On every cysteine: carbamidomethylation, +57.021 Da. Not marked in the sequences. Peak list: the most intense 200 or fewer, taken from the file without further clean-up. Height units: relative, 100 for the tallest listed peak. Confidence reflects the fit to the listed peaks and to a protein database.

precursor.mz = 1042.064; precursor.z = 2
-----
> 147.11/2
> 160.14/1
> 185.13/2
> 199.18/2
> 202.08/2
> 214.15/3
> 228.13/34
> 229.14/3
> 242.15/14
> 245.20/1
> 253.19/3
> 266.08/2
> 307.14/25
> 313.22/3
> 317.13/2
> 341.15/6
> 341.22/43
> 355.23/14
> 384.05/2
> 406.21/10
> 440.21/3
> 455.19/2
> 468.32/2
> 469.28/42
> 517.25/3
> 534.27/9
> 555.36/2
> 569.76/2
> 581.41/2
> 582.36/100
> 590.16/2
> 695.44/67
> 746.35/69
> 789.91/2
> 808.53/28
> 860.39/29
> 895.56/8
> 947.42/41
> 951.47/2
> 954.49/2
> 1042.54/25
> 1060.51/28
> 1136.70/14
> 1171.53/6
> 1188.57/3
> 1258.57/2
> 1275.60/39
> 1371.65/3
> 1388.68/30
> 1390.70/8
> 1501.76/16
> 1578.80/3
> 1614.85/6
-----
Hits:
  (carb)-AIIQLILSQLSNPDQVCK (90%)
Explained intensity: 91%; Bond coverage: 15 of 17; Protein match: Prosaposin (NEMVEDRAFT_v1g248018, A7SXX5); Residues: 76-93; Order not fixed by the main ion series: A1-I2, P13-D14
Annotation: {"147.11": "y_1", "202.08": "internal SN", "214.15": "internal IQ-CO", "228.13": "b_2", "229.14": "b_2 iso1", "242.15": "internal IQ", "307.14": "y_2", "313.22": "a_3", "341.15": "internal PDQ", "341.22": "b_3", "355.23": "internal IIQ", "406.21": "y_3", "440.21": "internal PDQV", "455.19": "internal NPDQ", "469.28": "b_4", "517.25": "y_4-NH3", "534.27": "y_4", "582.36": "b_5", "695.44": "b_6", "746.35": "y_6", "808.53": "b_7", "860.39": "y_7", "895.56": "b_8", "947.42": "y_8", "1060.51": "y_9", "1136.70": "b_10", "1171.53": "y_10-NH3", "1188.57": "y_10", "1258.57": "y_11-NH3", "1275.60": "y_11", "1371.65": "y_12-NH3", "1388.68": "y_12", "1501.76": "y_13", "1614.85": "y_14"}

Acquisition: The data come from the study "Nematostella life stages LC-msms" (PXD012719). The specimen is from Nematostella vectensis. Digested with trypsin. MS instrument: Q Exactive. Peaks come from MaxQuant's processed lists, in which most multiply charged fragments are given as 1+.